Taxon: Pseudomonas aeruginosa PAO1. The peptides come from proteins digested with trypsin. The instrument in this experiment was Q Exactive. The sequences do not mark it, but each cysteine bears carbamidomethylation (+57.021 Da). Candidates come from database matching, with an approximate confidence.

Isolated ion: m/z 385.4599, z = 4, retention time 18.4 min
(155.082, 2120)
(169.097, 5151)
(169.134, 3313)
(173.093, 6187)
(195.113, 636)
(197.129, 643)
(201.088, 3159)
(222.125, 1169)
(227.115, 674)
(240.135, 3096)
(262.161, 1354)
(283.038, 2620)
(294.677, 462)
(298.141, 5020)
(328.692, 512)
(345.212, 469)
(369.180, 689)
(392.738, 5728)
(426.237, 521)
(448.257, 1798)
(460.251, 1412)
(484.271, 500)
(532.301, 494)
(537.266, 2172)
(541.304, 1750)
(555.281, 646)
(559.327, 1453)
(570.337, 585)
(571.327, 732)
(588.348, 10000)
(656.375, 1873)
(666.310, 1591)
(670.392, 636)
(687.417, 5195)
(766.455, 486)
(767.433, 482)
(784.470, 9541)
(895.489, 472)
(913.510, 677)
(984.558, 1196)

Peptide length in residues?
Its length is 14 residues.

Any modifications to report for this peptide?
None.

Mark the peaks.
345.212 [y3 +PTK]; 588.348 [y5 +SR]; 294.677 [y5++]; 687.417 [y6 +V]; 784.470 [y7 +P]; 392.738 [y7++]; 262.161 [y7+++]; 913.510 [y8 +E]; 984.558 [y9 +A]; 541.304 [y10++ +P]; 201.088 [b2 +AE]; 555.281 [b5 +EKP]; 570.337 [y5-H2O]; 571.327 [y5-NH3]; 670.392 [y6-NH3]; 766.455 [y7-H2O]; 767.433 [y7-NH3]; 448.257 [y8-H2O++]; 484.271 [y9-NH3++]; 532.301 [y10-H2O++]; 537.266 [b5-H2O]; 369.180 [b7-H2O++]; 173.093 [a2]; 169.097 [int PA]; 169.134 [int PV-CO]; 197.129 [int PV]; 298.141 [int PAE]; 426.237 [int EKPA]

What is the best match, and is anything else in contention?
{"AEEKPAEPVSRPTK": "99%"}